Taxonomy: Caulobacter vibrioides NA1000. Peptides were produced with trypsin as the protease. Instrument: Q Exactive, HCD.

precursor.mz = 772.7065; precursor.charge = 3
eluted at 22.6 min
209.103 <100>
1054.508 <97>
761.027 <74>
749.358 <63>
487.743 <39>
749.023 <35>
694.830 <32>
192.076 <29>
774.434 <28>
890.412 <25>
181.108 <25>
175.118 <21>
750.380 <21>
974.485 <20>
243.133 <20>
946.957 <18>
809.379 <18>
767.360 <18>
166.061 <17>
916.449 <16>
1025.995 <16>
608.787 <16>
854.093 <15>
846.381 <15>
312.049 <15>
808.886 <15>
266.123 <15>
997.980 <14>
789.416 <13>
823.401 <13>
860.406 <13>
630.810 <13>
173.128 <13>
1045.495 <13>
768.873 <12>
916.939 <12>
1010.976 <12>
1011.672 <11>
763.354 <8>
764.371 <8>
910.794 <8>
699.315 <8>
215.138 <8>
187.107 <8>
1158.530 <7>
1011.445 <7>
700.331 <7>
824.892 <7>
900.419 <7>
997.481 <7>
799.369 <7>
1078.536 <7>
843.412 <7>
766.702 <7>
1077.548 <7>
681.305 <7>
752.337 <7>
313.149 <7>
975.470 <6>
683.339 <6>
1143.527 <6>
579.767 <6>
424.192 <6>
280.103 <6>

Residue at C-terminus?
Arginine, i.e. R.

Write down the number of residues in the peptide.
21 amino acid residues.

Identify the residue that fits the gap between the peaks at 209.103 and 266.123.
The gap equals 57.020 and corresponds to glycine (G), which has a residue mass of 57.021.

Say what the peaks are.
y1 175.118 | a2 181.108 | b2 209.103 | int. TL 215.138 | b3 266.123 | b5 424.192 | y8^2 487.743 | y12^2 694.830 | b7 700.331 | y20^3 749.023 | y20^3 iso1 749.358 | y13^2 752.337 | precursor-18^3 766.702 | y14^2 808.886 | y15^2 890.412 | y16^2 946.957 | y8 974.485 | y17^2 997.481 | y17^2 iso1 997.980 | y18^2 1025.995 | y19-18^2 1045.495 | y19^2 1054.508 | y10-17 1143.527

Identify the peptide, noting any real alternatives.
AHGGTLYLDEVADMPRETQGR
Chance of being right: 99%